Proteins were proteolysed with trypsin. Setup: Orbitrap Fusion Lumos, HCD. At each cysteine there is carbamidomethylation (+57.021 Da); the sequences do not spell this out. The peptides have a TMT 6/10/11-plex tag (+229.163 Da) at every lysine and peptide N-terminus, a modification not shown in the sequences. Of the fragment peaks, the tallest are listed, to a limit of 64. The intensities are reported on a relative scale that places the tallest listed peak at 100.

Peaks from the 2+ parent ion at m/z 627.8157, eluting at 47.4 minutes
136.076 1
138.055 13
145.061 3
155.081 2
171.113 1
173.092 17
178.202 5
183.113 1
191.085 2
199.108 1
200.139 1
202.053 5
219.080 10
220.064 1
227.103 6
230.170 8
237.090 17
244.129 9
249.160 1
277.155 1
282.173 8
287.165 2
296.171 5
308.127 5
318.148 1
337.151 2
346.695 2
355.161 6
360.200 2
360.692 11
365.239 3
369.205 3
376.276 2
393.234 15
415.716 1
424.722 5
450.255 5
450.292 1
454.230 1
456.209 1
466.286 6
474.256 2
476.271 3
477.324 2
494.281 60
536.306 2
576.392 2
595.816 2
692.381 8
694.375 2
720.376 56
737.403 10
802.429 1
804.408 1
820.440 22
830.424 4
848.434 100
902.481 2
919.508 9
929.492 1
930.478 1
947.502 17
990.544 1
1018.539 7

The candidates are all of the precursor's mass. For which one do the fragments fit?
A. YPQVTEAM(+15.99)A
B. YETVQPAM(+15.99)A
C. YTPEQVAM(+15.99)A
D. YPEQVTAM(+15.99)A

YTPEQVAM(+15.99)A, option C. In terms of matched b and y ions, the counts are 5 for A, 5 for B, 8 for C and 5 for D.

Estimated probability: 0.99
Peak labels: 237.09 is y2, 308.13 is y3, 393.23 is b1, 494.28 is b2, 720.38 is b4, 848.43 is b5, 947.50 is b6, 1018.54 is b7, 173.09 is y2-64, 219.08 is y2-18, 244.13 is y3-64, 476.27 is b2-18, 830.42 is b5-18, 929.49 is b6-18, 930.48 is b6-17, 365.24 is a1, 466.29 is a2, 692.38 is a4, 820.44 is a5, 919.51 is a6, 990.54 is a7, 595.82 is precursor-64^2+, 171.11 is VA internal, 199.11 is TP internal, 227.10 is PE internal, 318.15 is VAM(+15.99) internal, 337.15 is PEQ-18 internal, 355.16 is PEQ internal, 454.23 is PEQV internal, 456.21 is TPEQ internal, 136.08 is Y immonium, 230.17 is cleaved tag